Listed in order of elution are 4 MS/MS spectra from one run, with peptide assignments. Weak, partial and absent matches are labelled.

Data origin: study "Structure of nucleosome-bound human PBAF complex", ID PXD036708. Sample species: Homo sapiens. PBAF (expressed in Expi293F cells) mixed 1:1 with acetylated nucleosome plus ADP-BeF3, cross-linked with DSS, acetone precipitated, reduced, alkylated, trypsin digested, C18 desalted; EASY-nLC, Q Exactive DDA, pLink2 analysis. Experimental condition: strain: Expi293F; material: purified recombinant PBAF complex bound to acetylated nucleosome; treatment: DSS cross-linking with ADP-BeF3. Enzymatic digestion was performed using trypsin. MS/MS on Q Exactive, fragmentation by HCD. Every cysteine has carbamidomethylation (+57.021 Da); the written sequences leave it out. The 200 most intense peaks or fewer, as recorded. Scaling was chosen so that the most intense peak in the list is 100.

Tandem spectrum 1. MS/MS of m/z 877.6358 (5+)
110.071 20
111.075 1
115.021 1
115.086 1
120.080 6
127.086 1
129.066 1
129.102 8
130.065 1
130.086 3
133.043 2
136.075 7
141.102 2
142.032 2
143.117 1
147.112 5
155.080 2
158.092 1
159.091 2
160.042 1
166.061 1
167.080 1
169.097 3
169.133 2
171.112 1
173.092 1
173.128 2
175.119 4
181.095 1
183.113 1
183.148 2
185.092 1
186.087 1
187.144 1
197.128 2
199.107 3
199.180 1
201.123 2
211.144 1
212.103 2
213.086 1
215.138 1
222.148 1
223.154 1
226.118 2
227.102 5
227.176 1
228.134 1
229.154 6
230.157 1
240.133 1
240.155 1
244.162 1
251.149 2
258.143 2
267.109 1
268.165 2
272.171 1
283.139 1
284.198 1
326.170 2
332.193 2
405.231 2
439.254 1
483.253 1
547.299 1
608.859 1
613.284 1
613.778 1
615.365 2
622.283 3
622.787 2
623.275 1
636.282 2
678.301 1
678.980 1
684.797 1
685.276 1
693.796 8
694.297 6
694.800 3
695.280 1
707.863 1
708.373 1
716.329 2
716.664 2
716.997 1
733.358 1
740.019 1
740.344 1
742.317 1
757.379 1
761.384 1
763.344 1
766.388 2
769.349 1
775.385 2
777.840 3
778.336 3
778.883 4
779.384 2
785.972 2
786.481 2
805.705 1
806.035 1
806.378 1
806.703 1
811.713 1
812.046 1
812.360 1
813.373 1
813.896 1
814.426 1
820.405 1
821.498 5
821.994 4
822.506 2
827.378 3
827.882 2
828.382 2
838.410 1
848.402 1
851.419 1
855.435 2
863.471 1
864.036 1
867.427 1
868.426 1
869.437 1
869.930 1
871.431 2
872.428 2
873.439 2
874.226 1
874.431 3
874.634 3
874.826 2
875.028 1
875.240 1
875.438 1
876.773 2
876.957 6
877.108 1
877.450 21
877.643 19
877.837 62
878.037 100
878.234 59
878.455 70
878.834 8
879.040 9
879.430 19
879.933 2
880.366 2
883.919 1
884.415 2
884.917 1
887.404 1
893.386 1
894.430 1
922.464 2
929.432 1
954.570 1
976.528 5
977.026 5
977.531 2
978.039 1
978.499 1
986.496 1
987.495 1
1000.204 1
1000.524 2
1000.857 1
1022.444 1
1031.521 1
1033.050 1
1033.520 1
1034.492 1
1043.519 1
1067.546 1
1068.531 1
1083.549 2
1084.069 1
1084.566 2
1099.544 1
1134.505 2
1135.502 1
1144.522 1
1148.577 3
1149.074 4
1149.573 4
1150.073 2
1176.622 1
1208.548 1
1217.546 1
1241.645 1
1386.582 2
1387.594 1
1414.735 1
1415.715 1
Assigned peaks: 110.071 [immonium H], 129.102 [y1-H2O], 693.796 [b11++], 694.297 [b11++ isotope], 120.080 [immonium F], 976.528 [y17++], 977.026 [y17++ isotope], 147.112 [y1], 874.431 [parent-NH3^5 isotope], 130.086 [y1-NH3], 874.634 [parent-NH3^5 2nd isotope], 827.378 [b14++], 694.800 [b11++ 2nd isotope], 778.336 [b13++ isotope], 777.840 [b13++], 326.170 [int PEV], 133.043 [immonium C(cam)], 332.193 [y3], 977.531 [y17++ 2nd isotope], 827.882 [b14++ isotope], 873.439 [y23+++], 268.165 [int PAV], 405.231 [b3], 922.464 [b7], 716.664 [b18+++ isotope], 615.365 [b5], 258.143 [y2-NH3], 828.382 [b14++ 2nd isotope], 775.385 [b6], 1134.505 [b9], 636.282 [b10++], 716.329 [b18+++], 884.415 [b15++ isotope], 1386.582 [b11], 742.317 [b12++], 811.713 [b21+++], 1414.735 [y12], 978.039 [y17++ 3rd isotope], 1208.548 [b21-NH3++], 883.919 [b15++], 1387.594 [b11 isotope], 863.471 [y15++], 812.046 [b21+++ isotope], 684.797 [b11-H2O++], 685.276 [b11-NH3++], 1415.715 [y25++], 1135.502 [b9 isotope], 716.997 [b18+++ 2nd isotope], 284.198 [int AVI], 874.226 [parent-NH3^5], 707.863 [y12++], 439.254 [int PEVL], 740.019 [b19+++], 1176.622 [y21++], 111.075 [immonium H isotope], 884.917 [b15++ 2nd isotope], 757.379 [b6-H2O], 1144.522 [b20-NH3++], 1084.069 [y19++], 1000.204 [y27+++]
Candidates:
- RTFPLCFD(-h2o)DHDPAVIHENASQPEVLVPIRLDMEIDGQK | 20%
- RTFPLCFDD(-h2o)HDPAVIHENASQPEVLVPIRLDMEIDGQK | 20%
The peaks do not settle the modification site.
Neutral mass: 4383.143 Da

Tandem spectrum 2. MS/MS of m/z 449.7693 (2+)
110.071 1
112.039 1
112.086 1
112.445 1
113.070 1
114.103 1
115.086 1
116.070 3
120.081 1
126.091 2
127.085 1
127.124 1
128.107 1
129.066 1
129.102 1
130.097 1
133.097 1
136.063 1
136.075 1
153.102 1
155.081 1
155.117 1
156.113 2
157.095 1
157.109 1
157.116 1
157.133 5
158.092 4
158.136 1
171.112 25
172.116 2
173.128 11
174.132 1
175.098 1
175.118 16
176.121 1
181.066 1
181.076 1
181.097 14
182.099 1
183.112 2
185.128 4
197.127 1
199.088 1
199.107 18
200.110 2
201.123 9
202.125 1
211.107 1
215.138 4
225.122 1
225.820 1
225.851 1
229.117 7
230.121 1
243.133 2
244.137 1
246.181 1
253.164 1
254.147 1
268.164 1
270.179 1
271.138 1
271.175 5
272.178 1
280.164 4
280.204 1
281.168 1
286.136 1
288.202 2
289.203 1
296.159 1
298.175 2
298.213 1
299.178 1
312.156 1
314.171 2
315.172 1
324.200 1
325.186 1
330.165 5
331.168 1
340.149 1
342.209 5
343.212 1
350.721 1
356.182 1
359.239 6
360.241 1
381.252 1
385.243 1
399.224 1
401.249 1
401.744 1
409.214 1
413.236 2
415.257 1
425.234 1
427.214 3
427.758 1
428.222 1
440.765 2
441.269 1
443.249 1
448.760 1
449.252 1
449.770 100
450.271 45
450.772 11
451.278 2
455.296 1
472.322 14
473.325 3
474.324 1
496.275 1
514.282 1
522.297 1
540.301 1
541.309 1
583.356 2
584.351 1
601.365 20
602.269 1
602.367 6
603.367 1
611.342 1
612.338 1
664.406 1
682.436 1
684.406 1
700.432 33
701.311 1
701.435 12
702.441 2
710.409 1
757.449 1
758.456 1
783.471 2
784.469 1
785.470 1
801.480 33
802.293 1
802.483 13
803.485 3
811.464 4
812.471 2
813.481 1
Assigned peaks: 449.770 [parent++], 450.271 [parent++ isotope], 700.432 [y6], 801.480 [y7], 171.112 [a2], 601.365 [y5], 199.107 [b2], 175.118 [y1], 181.097 [b2-H2O], 472.322 [y4], 802.483 [y7 isotope], 701.435 [y6 isotope], 450.772 [parent++ 2nd isotope], 173.128 [int TV-CO], 201.123 [int TV], 229.117 [int VE], 359.239 [y3], 602.367 [y5 isotope], 271.175 [y2-NH3], 330.165 [int TVE], 157.133 [int IA-CO], 342.209 [y3-NH3], 280.164 [b3-H2O], 158.092 [y1-NH3], 185.128 [int IA], 215.138 [int EI-CO], 473.325 [y4 isotope], 427.214 [b4], 803.485 [y7 2nd isotope], 314.171 [int EIA], 243.133 [int EI], 288.202 [y2], 440.765 [parent-H2O++], 298.175 [b3], 783.471 [y7-H2O], 183.112 [int TV-H2O], 172.116 [a2 isotope], 583.356 [y5-H2O], 451.278 [parent++ 3rd isotope], 200.110 [b2 isotope], 413.236 [int VEIA], 702.441 [y6 2nd isotope], 441.269 [parent-H2O++ isotope], 296.159 [int EIA-H2O], 182.099 [b2-H2O isotope], 112.086 [immonium R-NH3], 784.469 [y7-H2O isotope], 603.367 [y5 2nd isotope], 202.125 [int TV isotope], 176.121 [y1 isotope], 540.301 [b5], 611.342 [b6], 443.249 [int TVEI], 174.132 [int TV-CO isotope], 360.241 [y3 isotope], 455.296 [y4-NH3], 343.212 [y3-NH3 isotope], 331.168 [int TVE isotope], 399.224 [a4], 312.156 [int TVE-H2O], 211.107 [int VE-H2O], 281.168 [b3-H2O isotope], 272.178 [y2-NH3 isotope], 225.122 [int EI-H2O], 230.121 [int VE isotope], 350.721 [y6++], 244.137 [int EI isotope], 157.109 [y1-H2O], 428.222 [b4 isotope], 299.178 [b3 isotope], 298.213 [int IAI], 315.172 [int EIA isotope], 785.470 [y7-H2O 2nd isotope], 474.324 [y4 2nd isotope], 270.179 [a3], 158.136 [int IA-CO isotope], 289.203 [y2 isotope], 541.309 [b5 isotope]
Candidates:
- PTVEIAIR | 99%
Chemical formula: C40H71N11O12; Neutral mass: 897.524 Da; Residues the ladder does not order: none

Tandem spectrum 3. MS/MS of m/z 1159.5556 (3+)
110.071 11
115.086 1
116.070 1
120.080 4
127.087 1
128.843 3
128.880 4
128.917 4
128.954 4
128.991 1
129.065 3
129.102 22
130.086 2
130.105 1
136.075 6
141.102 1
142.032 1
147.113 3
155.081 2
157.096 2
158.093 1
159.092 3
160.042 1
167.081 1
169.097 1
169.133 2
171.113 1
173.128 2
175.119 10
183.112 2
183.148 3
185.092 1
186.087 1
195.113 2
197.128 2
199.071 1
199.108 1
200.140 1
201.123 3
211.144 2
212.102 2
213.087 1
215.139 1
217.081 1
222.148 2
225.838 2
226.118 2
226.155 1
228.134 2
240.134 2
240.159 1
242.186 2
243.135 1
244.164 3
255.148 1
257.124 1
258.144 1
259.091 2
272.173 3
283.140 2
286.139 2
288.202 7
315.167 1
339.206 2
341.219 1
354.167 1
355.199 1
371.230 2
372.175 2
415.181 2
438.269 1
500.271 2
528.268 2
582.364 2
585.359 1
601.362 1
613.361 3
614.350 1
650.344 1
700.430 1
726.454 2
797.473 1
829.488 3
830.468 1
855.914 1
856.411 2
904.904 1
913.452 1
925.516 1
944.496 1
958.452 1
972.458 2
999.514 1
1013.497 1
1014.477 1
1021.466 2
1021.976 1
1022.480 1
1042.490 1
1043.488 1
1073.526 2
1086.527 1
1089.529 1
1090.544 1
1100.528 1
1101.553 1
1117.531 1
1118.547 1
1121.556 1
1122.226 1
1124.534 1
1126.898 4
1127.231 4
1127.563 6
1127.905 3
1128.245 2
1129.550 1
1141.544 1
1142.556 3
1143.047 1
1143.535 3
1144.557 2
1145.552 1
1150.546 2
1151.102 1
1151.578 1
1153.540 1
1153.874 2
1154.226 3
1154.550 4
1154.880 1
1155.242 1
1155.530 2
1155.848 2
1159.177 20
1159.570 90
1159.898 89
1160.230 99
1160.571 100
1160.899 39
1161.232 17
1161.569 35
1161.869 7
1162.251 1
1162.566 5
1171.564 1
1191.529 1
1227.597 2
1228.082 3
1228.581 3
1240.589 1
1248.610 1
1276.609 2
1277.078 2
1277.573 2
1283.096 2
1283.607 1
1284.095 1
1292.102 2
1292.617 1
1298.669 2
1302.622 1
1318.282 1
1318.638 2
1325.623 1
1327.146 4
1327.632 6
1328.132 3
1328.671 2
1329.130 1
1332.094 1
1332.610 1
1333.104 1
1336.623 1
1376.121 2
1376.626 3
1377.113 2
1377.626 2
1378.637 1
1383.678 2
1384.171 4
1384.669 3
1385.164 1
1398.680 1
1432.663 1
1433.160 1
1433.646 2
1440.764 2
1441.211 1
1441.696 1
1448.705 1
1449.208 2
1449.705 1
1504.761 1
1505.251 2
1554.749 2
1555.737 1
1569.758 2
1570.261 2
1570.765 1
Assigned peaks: 175.119 [y1], 288.202 [y2], 1127.563 [parent-H3PO4+++ 2nd isotope], 1327.146 [y24-H3PO4++], 1384.171 [y25-H3PO4++ isotope], 1127.231 [parent-H3PO4+++ isotope], 1126.898 [parent-H3PO4+++], 1376.626 [y24++ isotope], 1142.556 [y10-H3PO4], 613.361 [b5], 1127.905 [parent-H3PO4+++ 3rd isotope], 829.488 [y7], 1384.669 [y25-H3PO4++ 2nd isotope], 1376.121 [y24++], 242.186 [b2], 1383.678 [y25-H3PO4++], 500.271 [b4], 1227.597 [y22-H3PO4++], 372.175 [int EEL], 371.230 [b3], 1153.874 [parent-H2O+++ isotope], 1021.466 [y18-H3PO4++], 856.411 [y15-H3PO4++ isotope], 528.268 [y9-H2O++], 1554.749 [y14-H3PO4], 1021.976 [y18-H3PO4++ isotope], 1022.480 [y18-H3PO4++ 2nd isotope], 158.093 [y1-NH3], 1432.663 [y25++], 700.430 [y6], 904.904 [y15++], 1385.164 [y25-H3PO4++ 3rd isotope], 855.914 [y15-H3PO4++], 1153.540 [parent-H2O+++], 797.473 [b7], 944.496 [y8], 585.359 [a5], 1191.529 [y20++], 257.124 [int AQG], 1332.094 [y23-NH3++], 1433.160 [y25++ isotope], 354.167 [int EEL-H2O], 601.362 [y5]
Candidates:
- IKEELIAQGLLESEDRPAEDS(ph)EDEVLAELR | 85%
Chemical formula: C144H239N38O59P; Neutral mass: 3475.645 Da; Residues the ladder does not order: I1-K2, Q8-L10, L11-D15, R16-E22, L26-E28

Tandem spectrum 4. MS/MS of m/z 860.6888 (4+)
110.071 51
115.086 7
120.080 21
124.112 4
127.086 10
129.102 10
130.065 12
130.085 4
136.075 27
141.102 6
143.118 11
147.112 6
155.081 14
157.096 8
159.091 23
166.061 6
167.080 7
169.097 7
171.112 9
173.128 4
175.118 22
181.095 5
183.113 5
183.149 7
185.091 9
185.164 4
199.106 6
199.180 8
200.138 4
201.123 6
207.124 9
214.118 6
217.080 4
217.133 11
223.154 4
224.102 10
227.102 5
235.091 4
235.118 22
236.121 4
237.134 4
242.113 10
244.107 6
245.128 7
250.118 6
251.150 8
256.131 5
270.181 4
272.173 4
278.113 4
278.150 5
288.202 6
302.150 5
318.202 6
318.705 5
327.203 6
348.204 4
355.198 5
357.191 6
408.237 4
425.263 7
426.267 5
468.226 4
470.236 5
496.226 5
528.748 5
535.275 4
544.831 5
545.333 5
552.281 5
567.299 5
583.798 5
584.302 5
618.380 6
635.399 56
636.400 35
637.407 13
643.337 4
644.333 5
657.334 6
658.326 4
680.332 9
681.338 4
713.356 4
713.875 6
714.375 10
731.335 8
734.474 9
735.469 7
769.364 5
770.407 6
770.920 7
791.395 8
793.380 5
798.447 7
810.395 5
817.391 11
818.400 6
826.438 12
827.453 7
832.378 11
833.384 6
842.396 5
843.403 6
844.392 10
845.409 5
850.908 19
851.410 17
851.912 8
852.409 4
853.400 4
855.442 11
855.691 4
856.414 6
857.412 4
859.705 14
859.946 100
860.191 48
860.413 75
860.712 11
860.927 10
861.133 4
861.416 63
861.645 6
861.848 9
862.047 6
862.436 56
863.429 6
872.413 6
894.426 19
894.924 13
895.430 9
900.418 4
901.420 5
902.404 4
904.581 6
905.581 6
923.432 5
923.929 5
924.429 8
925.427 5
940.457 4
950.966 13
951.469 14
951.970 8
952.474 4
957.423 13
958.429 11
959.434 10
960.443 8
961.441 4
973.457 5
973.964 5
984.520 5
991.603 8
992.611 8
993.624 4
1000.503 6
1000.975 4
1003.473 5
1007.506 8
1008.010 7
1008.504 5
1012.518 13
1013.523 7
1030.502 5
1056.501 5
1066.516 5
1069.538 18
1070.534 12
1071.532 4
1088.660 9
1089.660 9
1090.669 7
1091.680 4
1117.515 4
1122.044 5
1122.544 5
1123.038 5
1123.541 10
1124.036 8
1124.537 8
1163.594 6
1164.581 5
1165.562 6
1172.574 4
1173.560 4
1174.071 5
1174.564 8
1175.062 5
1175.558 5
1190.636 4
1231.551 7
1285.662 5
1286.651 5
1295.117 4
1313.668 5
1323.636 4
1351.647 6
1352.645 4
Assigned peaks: 110.071 [immonium H], 159.091 [immonium W], 175.118 [y1], 120.080 [immonium F], 850.908 [y14++], 894.426 [y15++], 1069.538 [b9], 851.410 [y14++ isotope], 951.469 [y16++ isotope], 894.924 [y15++ isotope], 950.966 [y16++], 1012.518 [b8], 1070.534 [b9 isotope], 826.438 [b7], 817.391 [y6], 714.375 [b12++ isotope], 680.332 [y5], 895.430 [y15++ 2nd isotope], 951.970 [y16++ 2nd isotope], 851.912 [y14++ 2nd isotope], 1007.506 [y17++], 798.447 [a7], 1008.010 [y17++ isotope], 1231.551 [y9], 1013.523 [b8 isotope], 713.875 [b12++], 357.191 [int IWG], 657.334 [b11++], 818.400 [y6 isotope], 1003.473 [y7], 302.150 [int GPF], 842.396 [y14-NH3++], 1285.662 [a11], 793.380 [y13-H2O++], 1313.668 [b11], 256.131 [int SPA], 584.302 [int PASTLN], 1008.504 [y17++ 2nd isotope], 984.520 [a8], 583.798 [b10++], 552.281 [y4], 852.409 [y14++ 3rd isotope], 713.356 [b6], 681.338 [y5 isotope], 952.474 [y16++ 3rd isotope], 1117.515 [y8], 535.275 [b9++], 1071.532 [b9 2nd isotope]
Candidates:
- LAERENIWGPFLIISPASTLNNWHQEFTR | 90%
Chemical formula: C158H235N43O44; Neutral mass: 3438.726 Da; Residues the ladder does not order: L1-N6, P16-L20, E26-T28